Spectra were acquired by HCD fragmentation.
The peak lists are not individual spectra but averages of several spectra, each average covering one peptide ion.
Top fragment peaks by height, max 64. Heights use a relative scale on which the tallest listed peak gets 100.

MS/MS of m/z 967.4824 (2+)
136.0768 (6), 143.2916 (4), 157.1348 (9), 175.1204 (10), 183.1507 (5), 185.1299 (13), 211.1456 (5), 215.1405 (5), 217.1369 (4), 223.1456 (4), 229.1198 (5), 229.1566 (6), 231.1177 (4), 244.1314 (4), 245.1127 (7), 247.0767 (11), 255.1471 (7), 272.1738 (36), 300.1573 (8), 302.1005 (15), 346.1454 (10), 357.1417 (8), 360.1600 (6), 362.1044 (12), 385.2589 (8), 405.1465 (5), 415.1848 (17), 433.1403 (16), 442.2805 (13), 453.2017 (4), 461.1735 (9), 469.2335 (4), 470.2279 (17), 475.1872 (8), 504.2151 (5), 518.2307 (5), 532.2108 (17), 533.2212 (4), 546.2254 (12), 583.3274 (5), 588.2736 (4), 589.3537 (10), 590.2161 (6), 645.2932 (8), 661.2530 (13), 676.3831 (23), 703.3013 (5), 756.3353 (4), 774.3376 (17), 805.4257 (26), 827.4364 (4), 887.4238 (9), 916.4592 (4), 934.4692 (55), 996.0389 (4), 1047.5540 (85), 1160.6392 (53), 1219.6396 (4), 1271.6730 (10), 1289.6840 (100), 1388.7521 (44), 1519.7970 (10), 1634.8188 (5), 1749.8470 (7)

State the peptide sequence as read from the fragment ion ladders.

Precursor m/z = 967.4824, charge = 2+, neutral mass = 1932.950 Da.

The y-ion series, read from the C-terminus, with a start of 19.018 (water plus a proton):
y1 175.1204: +156.1026 = R
y2 272.1738: +97.0534 = P
y3 385.2589: +113.0851 = L/I
y4 442.2805: +57.0216 = G
y5 589.3537: +147.0732 = F
y6 676.3831: +87.0294 = S
y7 805.4257: +129.0426 = E
y8 934.4692: +129.0435 = E
y9 1047.5540: +113.0848 = L/I
y10 1160.6392: +113.0852 = L/I
y11 1289.6840: +129.0448 = E
y12 1388.7521: +99.0681 = V
y13 1519.7970: +131.0449 = M
y14 1634.8188: +115.0218 = D
y15 1749.8470: +115.0282 = D
Gap from the last y ion to MH+: 184.11 = a gap that may be A + L/I (this step gives no order)

b ions: N-terminus first, starting mass one proton (1.007):
b2 185.1299: +184.1226 = a gap that may be A + L/I (this step gives no order)
b3 300.1573: +115.0274 = D
b4 415.1848: +115.0275 = D
b5 546.2254: +131.0406 = M
b6 645.2932: +99.0678 = V
b7 774.3376: +129.0444 = E
b8 887.4238: +113.0862 = L/I

The steps fix {184.1226}DDMVELLEESFGLPR, where a mass stands for residues that they leave open. L = Leu or Ile.

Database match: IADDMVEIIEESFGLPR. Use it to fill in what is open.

- IA: calculated 184.121, observed 184.1226
Calculated mass 1932.950 Da; observed 1932.950 Da.

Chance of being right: 0.99
Labelled peaks: {"175.12": "y1 +R", "272.17": "y2 +P", "385.26": "y3 +L", "442.28": "y4 +G", "589.35": "y5 +F", "676.38": "y6 +S", "805.43": "y7 +E", "934.47": "y8 +E", "1047.55": "y9 +I", "1160.64": "y10 +I", "1289.68": "y11 +E", "1388.75": "y12 +V", "1519.80": "y13 +M", "1634.82": "y14 +D", "1749.85": "y15 +D", "185.13": "b2 +IA", "300.16": "b3 +D", "415.18": "b4 +D", "546.23": "b5 +M", "645.29": "b6 +V", "774.34": "b7 +E", "887.42": "b8 +I", "255.15": "y2-17", "916.46": "y8-18", "1271.67": "y11-18", "756.34": "b7-18", "157.13": "a2", "518.23": "a5", "183.15": "int(LP-28)", "211.15": "int(LP)", "229.12": "int(VE)", "231.12": "int(MV)", "247.08": "int(DM)", "302.10": "int(ADD)", "346.15": "int(DMV)", "360.16": "int(MVE)", "362.10": "int(DDM)", "433.14": "int(ADDM)", "461.17": "int(DDMV)", "475.19": "int(DMVE)"}